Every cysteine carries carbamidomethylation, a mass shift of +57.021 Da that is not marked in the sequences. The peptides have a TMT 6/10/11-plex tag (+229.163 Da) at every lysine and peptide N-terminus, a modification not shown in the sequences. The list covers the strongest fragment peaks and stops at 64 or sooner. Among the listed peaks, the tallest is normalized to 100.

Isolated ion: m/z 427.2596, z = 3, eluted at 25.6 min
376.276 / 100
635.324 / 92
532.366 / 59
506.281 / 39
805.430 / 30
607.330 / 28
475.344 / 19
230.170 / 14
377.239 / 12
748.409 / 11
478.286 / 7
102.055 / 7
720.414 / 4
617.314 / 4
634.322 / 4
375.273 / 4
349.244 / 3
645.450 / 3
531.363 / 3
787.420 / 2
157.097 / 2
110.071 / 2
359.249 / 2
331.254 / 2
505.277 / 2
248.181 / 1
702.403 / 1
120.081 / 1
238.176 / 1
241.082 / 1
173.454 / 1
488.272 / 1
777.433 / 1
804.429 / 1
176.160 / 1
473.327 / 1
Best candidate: FEELGVK
Chance of being right: 99%
Formula: C54[13C]8H100N10[15N]2O16; Theoretical neutral mass: 1278.7589 Da; Backbone bonds with an ion: 6 of 6; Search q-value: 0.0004; Species: Homo sapiens; Precursor neutral mass: 1278.757 Da
Peak assignments:
immonium E: 102.055
immonium F: 120.081
GV internal: 157.097
tag ion: 230.170
y2²⁺: 238.176
a1: 349.244
y1-NH3: 359.249
y1: 376.276
b1: 377.239
y2: 475.344
a2: 478.286
b2-H2O: 488.272
b2: 506.281
y3: 532.366
a3: 607.330
b3-H2O: 617.314
b3: 635.324
y4: 645.450
a4: 720.414
b4: 748.409
a5: 777.433
b5-H2O: 787.420
b5: 805.430

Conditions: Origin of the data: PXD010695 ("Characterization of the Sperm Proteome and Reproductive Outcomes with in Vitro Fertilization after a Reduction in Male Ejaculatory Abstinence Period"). Species: Homo sapiens. The sample: material: sperm from semen; clinical group: normal. Digest: trypsin. Fragmentation by HCD; spectra measured on Orbitrap Fusion.